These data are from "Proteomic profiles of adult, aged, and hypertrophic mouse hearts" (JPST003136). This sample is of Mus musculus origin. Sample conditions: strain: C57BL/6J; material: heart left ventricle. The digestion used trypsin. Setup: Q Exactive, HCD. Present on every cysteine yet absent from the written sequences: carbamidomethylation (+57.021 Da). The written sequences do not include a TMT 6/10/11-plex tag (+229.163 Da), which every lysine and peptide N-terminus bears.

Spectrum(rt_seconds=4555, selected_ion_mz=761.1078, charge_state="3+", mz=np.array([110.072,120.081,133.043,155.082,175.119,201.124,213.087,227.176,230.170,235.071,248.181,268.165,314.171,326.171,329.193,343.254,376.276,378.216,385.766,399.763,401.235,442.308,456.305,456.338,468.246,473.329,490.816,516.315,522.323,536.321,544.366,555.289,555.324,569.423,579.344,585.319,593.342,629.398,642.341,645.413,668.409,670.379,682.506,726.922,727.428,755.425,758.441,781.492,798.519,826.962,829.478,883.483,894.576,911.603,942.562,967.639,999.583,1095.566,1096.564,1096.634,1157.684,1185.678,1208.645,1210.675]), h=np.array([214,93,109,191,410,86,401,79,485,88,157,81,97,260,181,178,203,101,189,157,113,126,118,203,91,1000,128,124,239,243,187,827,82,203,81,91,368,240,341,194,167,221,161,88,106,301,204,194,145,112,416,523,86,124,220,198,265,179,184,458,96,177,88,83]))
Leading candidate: RWLLLCNPGLAEIIVER
P(correct): 99%
Mods: only the fixed ones
Elemental formula: C101[13C]4H174N27[15N]O26S
Calculated mass: 2280.2979 Da
Cleavages seen: 11 of 16
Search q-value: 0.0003
Source protein: Glycogen phosphorylase, brain form (Pygb, Q8CI94)
Residues: 491-507
Neutral mass: 2280.302 Da
Stretches of unproven order: R1-L4, I14-E16
Fragment assignments: 230.17 = cleaved tag; 1096.63 = y10; 829.48 = y7; 175.12 = y1; 593.34 = b7++; 755.43 = precursor-NH3+++; 999.58 = y9; 536.32 = b6++; 629.40 = y5; 670.38 = b9++; 942.56 = y8; 758.44 = y6; 781.49 = b4-NH3; 1185.68 = b7; 668.41 = b3-NH3; 399.76 = b4++; 798.52 = b4; 516.32 = y4; 911.60 = b5; 456.31 = b5++; 826.96 = b12++; 133.04 = imm(C(cam)); 727.43 = b10++ 13C; 314.17 = int(LAE); 1157.68 = a7; 468.25 = int(PGLAE); 726.92 = b10++; 894.58 = b5-NH3; 1210.68 = y11; 555.32 = b2-NH3; 268.17 = int(PGL)
Likely interfering peptide: LLLLIGDPEGPR/2 at m/z 761.47, with 329.19 = y3; 456.34 = b2; 555.29 = y5; 569.42 = b3; 682.51 = b4; 967.64 = b7